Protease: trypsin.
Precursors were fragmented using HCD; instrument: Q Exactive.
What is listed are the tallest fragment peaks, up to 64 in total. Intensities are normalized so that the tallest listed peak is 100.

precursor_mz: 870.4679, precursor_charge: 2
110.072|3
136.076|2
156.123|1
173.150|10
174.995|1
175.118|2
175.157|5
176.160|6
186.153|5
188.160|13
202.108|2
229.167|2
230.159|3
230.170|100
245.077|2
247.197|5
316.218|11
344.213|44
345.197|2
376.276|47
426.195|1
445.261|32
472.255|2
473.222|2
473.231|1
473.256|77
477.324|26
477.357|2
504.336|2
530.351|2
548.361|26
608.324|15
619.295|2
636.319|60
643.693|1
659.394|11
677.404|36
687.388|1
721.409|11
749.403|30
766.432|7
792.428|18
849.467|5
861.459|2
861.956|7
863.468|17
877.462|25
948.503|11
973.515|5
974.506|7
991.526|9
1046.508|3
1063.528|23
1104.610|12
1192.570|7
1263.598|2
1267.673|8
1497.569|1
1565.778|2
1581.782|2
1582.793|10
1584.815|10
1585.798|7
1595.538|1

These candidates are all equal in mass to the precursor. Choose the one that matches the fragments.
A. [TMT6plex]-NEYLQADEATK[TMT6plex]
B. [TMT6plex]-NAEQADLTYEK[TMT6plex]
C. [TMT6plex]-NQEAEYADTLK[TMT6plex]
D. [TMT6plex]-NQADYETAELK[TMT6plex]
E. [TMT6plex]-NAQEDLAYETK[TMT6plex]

A
Matched b and y ions stand at 18 for A, 2 for B, 2 for C, 2 for D and 4 for E.

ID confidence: very strong, 99%
Annotated peaks: 136.076 -> imm(Y), 230.170 -> intact tag, 245.077 -> int DE, 316.218 -> a1, 344.213 -> b1, 376.276 -> y1, 445.261 -> a2, 473.256 -> b2, 477.324 -> y2, 530.351 -> y3-H2O, 548.361 -> y3, 608.324 -> a3, 619.295 -> b3-NH3, 636.319 -> b3, 659.394 -> y4-H2O, 677.404 -> y4, 721.409 -> a4, 749.403 -> b4, 792.428 -> y5, 849.467 -> a5, 861.459 -> precursor-H2O^2+, 861.956 -> precursor-NH3^2+, 863.468 -> y6, 877.462 -> b5, 948.503 -> b6, 973.515 -> y7-H2O, 974.506 -> y7-NH3, 991.526 -> y7, 1046.508 -> b7-NH3, 1063.528 -> b7, 1104.610 -> y8, 1192.570 -> b8, 1263.598 -> b9, 1267.673 -> y9